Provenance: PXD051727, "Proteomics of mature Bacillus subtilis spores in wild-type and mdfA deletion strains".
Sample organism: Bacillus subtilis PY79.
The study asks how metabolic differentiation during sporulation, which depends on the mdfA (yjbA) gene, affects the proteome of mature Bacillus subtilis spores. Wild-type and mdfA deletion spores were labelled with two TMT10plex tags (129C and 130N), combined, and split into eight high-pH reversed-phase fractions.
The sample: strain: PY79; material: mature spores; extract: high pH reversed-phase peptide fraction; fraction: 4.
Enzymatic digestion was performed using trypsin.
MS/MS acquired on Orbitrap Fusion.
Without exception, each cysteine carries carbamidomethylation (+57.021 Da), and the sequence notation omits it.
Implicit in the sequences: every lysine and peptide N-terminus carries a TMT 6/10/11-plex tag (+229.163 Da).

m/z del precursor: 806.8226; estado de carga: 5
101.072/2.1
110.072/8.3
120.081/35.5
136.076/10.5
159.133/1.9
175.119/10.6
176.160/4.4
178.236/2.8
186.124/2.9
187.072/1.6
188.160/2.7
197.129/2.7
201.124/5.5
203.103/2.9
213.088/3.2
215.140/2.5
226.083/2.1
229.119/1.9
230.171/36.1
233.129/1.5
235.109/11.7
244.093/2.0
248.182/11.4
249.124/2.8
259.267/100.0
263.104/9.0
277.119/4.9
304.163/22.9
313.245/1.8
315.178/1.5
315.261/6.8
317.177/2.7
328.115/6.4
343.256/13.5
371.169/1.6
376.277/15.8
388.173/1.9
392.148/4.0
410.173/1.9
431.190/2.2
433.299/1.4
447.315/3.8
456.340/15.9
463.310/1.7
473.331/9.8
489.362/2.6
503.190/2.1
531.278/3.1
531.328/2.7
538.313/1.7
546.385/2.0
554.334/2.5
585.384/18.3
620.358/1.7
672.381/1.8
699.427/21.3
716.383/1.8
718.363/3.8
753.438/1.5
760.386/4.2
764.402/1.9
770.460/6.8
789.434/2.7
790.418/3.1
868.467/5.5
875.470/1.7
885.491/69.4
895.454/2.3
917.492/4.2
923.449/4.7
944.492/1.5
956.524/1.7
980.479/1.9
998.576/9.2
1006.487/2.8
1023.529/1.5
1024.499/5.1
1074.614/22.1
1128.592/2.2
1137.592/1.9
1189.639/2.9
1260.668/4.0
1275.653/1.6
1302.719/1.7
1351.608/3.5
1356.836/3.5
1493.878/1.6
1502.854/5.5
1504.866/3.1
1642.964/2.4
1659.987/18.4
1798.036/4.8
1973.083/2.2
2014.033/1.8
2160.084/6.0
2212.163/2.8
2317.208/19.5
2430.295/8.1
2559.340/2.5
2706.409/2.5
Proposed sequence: IIENADIFDFELSQEDM(ox)DKIDALNKDER
How sure: strong
Modifications: oxidation on M17
Molecular formula: C167[13C]12H284N39[15N]3O60S
Theoretical neutral mass: 4029.0497 Da
Precursor mass error: +6.7 ppm
Matched intensity: 57%
Bonds covered: 14 of 27
Protein's organism: Bacillus subtilis
Neutral mass: 4029.077 Da
Order taken from the database: F8-D9, F10-D18, A22-D26
Ions assigned:
mz,ion
101.072,imm Q
120.081,imm F
175.119,y1
187.072,int. AD
201.124,int. LS
226.083,int. EN-H2O
229.119,int. DI
230.171,intact tag
235.109,int. FD-CO
244.093,int. EN
249.124,int. FE-CO
263.104,int. FD
277.119,int. FE
304.163,y2
315.261,a1
343.256,b1
392.148,int. DFE
410.173,int. FDF
456.340,b2
585.384,b3
699.427,b4
716.383,int. NKDE
753.438,b5-NH3
770.460,b5
868.467,b6-NH3
885.491,b6
998.576,b7
1074.614,y7
1189.639,y8
1260.668,b9
1302.719,y9
1642.964,y10-NH3
1659.987,y10
1973.083,y13-CH4SO
2317.208,y16-CH4SO
2430.295,y17-CH4SO
2559.340,y18-CH4SO
2706.409,y19-CH4SO